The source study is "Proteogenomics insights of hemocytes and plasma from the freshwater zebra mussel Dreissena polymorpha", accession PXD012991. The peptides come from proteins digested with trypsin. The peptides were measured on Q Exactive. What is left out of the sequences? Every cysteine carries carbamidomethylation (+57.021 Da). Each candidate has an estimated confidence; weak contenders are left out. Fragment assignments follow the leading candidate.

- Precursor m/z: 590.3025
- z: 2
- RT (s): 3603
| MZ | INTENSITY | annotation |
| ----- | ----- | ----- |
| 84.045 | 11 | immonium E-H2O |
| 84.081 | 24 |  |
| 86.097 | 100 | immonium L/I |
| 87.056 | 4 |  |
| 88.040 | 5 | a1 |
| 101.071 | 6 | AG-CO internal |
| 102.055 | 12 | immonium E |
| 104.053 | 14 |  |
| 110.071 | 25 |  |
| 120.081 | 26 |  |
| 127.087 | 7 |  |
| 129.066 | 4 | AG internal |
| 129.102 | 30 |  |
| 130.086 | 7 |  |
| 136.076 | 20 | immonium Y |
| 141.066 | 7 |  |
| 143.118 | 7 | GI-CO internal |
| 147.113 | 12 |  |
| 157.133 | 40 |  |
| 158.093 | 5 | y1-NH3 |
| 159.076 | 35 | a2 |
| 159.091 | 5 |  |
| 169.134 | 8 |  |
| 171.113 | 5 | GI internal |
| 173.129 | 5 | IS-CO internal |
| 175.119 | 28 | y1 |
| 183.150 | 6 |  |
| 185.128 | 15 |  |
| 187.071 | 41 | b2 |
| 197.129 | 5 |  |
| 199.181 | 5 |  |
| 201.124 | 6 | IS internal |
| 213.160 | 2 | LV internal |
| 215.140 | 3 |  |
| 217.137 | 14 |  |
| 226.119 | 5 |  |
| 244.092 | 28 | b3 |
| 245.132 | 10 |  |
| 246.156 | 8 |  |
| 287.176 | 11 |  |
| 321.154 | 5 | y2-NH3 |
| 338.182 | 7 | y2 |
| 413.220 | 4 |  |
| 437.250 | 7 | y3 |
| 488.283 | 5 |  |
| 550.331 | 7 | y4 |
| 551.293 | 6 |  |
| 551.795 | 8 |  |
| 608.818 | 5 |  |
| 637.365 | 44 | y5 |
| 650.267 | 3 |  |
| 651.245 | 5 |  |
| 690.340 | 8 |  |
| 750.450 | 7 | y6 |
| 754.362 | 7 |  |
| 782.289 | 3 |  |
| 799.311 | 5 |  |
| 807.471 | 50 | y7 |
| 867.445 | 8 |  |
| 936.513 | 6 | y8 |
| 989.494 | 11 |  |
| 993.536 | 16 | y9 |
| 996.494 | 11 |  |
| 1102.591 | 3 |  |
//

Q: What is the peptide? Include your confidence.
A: DAGEGISLVYR
Match confidence: confident

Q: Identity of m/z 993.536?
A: It is y9 at m/z 993.536: the last 9 residues (GEGISLVYR), charge 1+.

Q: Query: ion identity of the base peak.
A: For m/z 86.097, the assignment is immonium L/I: the immonium ion of leucine or isoleucine.